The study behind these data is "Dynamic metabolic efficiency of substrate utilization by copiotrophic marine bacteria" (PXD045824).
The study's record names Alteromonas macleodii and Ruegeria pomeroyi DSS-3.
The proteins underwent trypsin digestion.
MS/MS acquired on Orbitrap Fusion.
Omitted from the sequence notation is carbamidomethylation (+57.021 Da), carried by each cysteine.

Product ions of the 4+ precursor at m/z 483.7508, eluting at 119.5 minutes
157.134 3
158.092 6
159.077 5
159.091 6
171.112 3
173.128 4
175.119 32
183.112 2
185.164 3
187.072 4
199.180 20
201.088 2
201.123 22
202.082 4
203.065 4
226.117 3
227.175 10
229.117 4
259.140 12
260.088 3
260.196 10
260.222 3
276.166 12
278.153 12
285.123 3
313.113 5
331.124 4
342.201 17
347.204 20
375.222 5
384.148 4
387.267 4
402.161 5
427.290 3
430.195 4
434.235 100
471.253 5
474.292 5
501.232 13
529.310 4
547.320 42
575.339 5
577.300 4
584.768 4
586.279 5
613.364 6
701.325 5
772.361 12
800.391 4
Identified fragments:
175.119 y1
276.166 y2
347.204 y3
434.235 y4
547.320 y5
331.124 b4
402.161 b5
501.232 b6
158.092 y1-NH3
259.140 y2-NH3
529.310 y5-H2O
313.113 b4-H2O
384.148 b5-H2O
159.077 int(SA)
171.112 int(AV)
173.128 int(LS-CO)
183.112 int(LS-H2O)
187.072 int(DA)
199.180 int(LL-CO)
201.088 int(AE)
201.123 int(LS)
203.065 int(SD)
227.175 int(LL)
260.088 int(GSD)
159.091 imm W
Assignment: AGSDAVWDKAEAALLSATR
How sure: good, 90%
Modifications: none
Monoisotopic mass: 1930.9749 Da
Error: -0.4 ppm
Share of listed intensity explained: 72%
Backbone bonds with an ion: 8 of 18
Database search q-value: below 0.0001
From protein: Threonine--tRNA ligase (thrS, Q5LTX8)
Position in protein: 438-456
Species: Ruegeria pomeroyi
Precursor neutral mass: 1930.974 Da